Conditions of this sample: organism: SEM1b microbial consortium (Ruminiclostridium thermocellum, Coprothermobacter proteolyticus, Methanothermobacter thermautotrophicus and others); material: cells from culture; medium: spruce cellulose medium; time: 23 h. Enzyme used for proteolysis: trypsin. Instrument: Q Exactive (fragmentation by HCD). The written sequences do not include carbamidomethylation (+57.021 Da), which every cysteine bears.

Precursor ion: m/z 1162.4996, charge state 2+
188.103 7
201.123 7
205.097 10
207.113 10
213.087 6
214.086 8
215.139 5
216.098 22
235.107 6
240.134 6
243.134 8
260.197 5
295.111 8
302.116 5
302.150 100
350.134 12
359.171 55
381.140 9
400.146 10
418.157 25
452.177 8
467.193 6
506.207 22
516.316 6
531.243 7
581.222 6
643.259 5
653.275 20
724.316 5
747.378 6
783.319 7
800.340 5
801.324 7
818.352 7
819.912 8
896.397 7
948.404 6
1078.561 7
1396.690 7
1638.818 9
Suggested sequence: NTSDIESAFGDGAYATAFM(ox)GPW (almost certain)
Modified residues: oxidation on M19; Chemical formula: C103H142N24O36S; Calculated monoisotopic mass: 2322.9739 Da; Error: +4.6 ppm; Cleavages seen: 11 of 21; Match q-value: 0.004; Taxon: Acetivibrio thermocellus; Observed mass: 2322.985 Da
Identified fragments: 205.097 = y1; 302.150 = y2; 359.171 = y3; 506.207 = y4; 653.275 = y5; 724.316 = y6; 896.397 = y8; 216.098 = b2; 418.157 = b4; 531.243 = b5; 818.352 = b8; 400.146 = b4-H2O; 643.259 = b6-NH3; 800.340 = b8-H2O; 801.324 = b8-NH3; 188.103 = a2; 207.113 = int AY-CO; 215.139 = int IE-CO; 235.107 = int AY; 243.134 = int IE; 295.111 = int FM(ox); 302.116 = int M(ox)GP; 467.193 = int TAFM(ox)